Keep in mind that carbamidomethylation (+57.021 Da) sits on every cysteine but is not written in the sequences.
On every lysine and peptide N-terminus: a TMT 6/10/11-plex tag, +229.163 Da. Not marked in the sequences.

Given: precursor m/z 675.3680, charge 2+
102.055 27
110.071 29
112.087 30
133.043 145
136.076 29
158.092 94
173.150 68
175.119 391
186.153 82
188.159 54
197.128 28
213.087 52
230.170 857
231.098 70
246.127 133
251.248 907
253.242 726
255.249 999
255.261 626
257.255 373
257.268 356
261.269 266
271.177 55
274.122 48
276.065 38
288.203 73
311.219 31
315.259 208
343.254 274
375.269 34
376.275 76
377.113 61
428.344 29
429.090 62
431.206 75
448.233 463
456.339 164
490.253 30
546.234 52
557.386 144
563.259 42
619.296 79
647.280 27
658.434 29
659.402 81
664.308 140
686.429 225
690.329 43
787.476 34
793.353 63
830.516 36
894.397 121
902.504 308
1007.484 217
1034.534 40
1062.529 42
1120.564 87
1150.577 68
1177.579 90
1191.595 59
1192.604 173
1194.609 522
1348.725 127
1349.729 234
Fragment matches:
175.119: y1
288.203: y2
448.233: y3
563.259: y4
664.308: y5
793.353: y6
894.397: y7
1007.484: y8
343.254: b1
456.339: b2
557.386: b3
686.429: b4
787.476: b5
902.504: b6
1062.529: b7
158.092: y1-NH3
271.177: y2-NH3
431.206: y3-NH3
546.234: y4-NH3
647.280: y5-NH3
315.259: a1
428.344: a2
658.434: a4
1034.534: a7
1349.729: p
377.113: internal TDC
102.055: imm. E
112.087: imm. R-NH3
133.043: imm. C(cam)
230.170: cleaved tag
Best match: LLTETDCLR
Conf.: 99%
Chemical formula: C54[13C]4H101N14[15N]O19S
Error: -0.7 ppm
Intensity explained: 42%
Cleavages seen: 8 of 8
Protein match: 3-hydroxyanthranilate 3,4-dioxygenase (HAAO, A0A3Q2D658)
Taxon: Cyprinodon variegatus
Stretches of unproven order: none

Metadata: Sample origin: Cyprinodon variegatus. The sample: run type: fraction series; material: liver; sex: male; TMT mix: 5 ethinyl estradiol 100 ng/L pools and 5 solvent control (DMSO) pools; time: 7 days exposure. Digested with trypsin. MS used: LTQ Orbitrap Elite.